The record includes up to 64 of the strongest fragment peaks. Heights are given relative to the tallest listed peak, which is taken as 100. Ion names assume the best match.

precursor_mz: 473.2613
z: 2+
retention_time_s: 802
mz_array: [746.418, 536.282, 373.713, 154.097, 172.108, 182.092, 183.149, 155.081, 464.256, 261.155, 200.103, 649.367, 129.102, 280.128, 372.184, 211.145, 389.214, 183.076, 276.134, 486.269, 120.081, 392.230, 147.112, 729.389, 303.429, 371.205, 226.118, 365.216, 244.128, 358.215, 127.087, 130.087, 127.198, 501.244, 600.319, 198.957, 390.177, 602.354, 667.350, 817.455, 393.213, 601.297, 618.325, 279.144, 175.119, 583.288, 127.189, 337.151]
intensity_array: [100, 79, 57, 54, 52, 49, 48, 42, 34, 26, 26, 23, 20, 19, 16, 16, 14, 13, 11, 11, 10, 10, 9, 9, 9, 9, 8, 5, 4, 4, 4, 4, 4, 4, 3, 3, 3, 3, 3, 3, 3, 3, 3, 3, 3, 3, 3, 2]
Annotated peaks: 147.112 [y1 +K] | 261.155 [y2 +N] | 389.214 [y3 +Q] | 536.282 [y4 +F] | 649.367 [y5 +I] | 746.418 [y6 +P] | 373.713 [y6++] | 817.455 [y7 +A] | 200.103 [b2 +QA] | 129.102 [y1-H2O] | 130.087 [y1-NH3] | 244.128 [y2-NH3] | 371.205 [y3-H2O] | 372.184 [y3-NH3] | 729.389 [y6-NH3] | 182.092 [b2-H2O] | 183.076 [b2-NH3] | 279.144 [b3-H2O] | 280.128 [b3-NH3] | 392.230 [b4-H2O] | 393.213 [b4-NH3] | 667.350 [b6-H2O] | 172.108 [a2] | 464.256 [p-H2O++] | 183.149 [int. PI-CO] | 211.145 [int. PI] | 276.134 [int. FQ] | 358.215 [int. PIF] | 390.177 [int. FQN] | 486.269 [int. PIFQ] | 120.081 [immonium F]
Matches: {"QAPIFQNK": "99%"}
Modifications: none
Bond coverage: 7 of 7
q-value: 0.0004
From protein: Small ribosomal subunit protein uS17 (Rps11, A0A2B4SBR4)
Location: 76-83
Protein's organism: Stylophora pistillata
Observed mass: 944.508 Da
Order taken from the database: none

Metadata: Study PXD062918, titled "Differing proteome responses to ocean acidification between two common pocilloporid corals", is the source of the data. The sample comes from Stylophora pistillata. Experimental condition: material: whole body tissue; treatment: seawater pCO2 ~480 ppm (control); time: 62 days; medium: seawater at 28 C; method: Q Exactive HF, label-free. Proteolysis: trypsin. Fragmentation was carried out by HCD.